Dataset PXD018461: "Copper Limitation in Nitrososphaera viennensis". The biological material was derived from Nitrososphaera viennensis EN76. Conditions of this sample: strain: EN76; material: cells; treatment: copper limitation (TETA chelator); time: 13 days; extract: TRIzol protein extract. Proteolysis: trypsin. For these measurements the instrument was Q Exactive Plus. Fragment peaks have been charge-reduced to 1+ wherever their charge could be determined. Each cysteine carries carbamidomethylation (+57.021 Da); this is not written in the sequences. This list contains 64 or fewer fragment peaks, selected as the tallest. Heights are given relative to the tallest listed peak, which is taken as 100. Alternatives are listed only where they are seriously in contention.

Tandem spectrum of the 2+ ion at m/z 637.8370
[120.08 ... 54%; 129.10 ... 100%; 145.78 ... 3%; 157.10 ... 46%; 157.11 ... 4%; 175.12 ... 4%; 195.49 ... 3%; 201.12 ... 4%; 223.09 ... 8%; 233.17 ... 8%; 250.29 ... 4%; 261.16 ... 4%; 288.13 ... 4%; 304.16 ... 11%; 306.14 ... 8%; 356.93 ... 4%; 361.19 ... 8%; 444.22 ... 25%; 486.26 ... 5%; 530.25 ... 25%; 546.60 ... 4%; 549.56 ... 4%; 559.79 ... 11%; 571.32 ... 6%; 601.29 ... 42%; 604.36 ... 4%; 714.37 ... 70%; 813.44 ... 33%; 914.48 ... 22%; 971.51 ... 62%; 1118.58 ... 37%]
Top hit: (+43.01)-IFGTVLAHSMR
Estimated confidence: 0.85
Calculated monoisotopic mass: 1273.6601 Da
Intensity explained: 92%
Bond coverage: 8 of 10
Protein's organism: Nitrososphaera viennensis
Order taken from the database: H8-M10
Fragment ions: imm. F = 120.08 | a1 = 129.10 | b1 = 157.10 | y1-H2O = 157.11 | y1 = 175.12 | internal TV = 201.12 | internal FGT-H2O = 288.13 | b2 = 304.16 | internal FGT = 306.14 | b3 = 361.19 | b4-H2O = 444.22 | y9^2 = 486.26 | y4 = 530.25 | y10^2 = 559.79 | y5 = 601.29 | y6 = 714.37 | y7 = 813.44 | y8 = 914.48 | y9 = 971.51 | y10 = 1118.58